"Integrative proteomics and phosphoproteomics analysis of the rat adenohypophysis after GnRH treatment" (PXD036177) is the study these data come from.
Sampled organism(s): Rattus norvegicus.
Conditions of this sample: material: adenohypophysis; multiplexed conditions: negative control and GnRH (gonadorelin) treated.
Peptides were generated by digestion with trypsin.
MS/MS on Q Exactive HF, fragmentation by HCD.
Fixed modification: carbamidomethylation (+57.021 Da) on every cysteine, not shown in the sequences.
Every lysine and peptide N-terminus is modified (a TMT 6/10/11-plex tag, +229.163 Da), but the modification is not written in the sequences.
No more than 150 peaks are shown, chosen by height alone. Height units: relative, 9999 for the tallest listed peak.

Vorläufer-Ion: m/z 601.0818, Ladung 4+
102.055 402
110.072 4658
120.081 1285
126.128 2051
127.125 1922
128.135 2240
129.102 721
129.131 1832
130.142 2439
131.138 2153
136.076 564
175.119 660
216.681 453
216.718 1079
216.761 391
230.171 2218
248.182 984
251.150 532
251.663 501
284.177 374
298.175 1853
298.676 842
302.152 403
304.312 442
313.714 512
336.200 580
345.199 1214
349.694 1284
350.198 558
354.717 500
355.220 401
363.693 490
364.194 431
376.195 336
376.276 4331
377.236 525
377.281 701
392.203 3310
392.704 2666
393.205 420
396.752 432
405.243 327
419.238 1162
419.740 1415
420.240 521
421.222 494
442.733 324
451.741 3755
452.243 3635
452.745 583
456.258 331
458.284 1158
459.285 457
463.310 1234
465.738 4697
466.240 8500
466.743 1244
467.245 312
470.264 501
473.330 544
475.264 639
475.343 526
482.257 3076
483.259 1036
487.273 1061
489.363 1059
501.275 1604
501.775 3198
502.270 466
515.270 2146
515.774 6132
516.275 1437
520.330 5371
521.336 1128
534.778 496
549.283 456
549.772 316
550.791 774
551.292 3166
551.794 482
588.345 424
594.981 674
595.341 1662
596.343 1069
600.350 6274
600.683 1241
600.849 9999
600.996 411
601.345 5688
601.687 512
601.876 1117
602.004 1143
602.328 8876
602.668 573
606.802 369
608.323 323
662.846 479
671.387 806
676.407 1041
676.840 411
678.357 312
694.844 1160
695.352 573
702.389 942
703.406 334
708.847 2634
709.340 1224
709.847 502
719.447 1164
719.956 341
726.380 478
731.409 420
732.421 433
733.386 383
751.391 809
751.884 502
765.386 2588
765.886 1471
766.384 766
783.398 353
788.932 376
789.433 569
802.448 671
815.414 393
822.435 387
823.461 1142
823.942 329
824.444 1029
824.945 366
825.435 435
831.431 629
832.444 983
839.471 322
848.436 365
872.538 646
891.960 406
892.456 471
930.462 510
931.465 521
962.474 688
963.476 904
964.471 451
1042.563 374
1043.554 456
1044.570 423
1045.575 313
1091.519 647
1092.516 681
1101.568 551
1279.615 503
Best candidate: EQLAQAM[Oxidation]FDHIPVGVGSK (confidence 99%)
PTMs: oxidation on M7
Chemical formula: C101[13C]8H175N25[15N]2O31S
Calculated mass: 2400.2877 Da
Precursor error: +4.3 ppm
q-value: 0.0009
Observed mass: 2400.298 Da
Residues whose order the peaks leave open: E1-Q2, L3-A4, Q5-D9, P12-V13
Marked peaks:
ion	m/z
imm. E	102.055
imm. H	110.072
imm. F	120.081
tag reporter	126.128
tag reporter	127.125
tag reporter	128.135
tag reporter	129.131
tag reporter	130.142
tag reporter	131.138
tag ion	230.171
y3-H2O++	251.663
y1	376.276
y1 13C	377.281
y2	463.310
b2	487.273
y3	520.330
y3 13C	521.336
b4	671.387
y5	676.407
b10++	708.847
b11++	765.386
b11++ 13C	765.886
b11++ 13C2	766.384
y7	872.538
b14++	891.960
b14++ 13C	892.456
b9	1279.615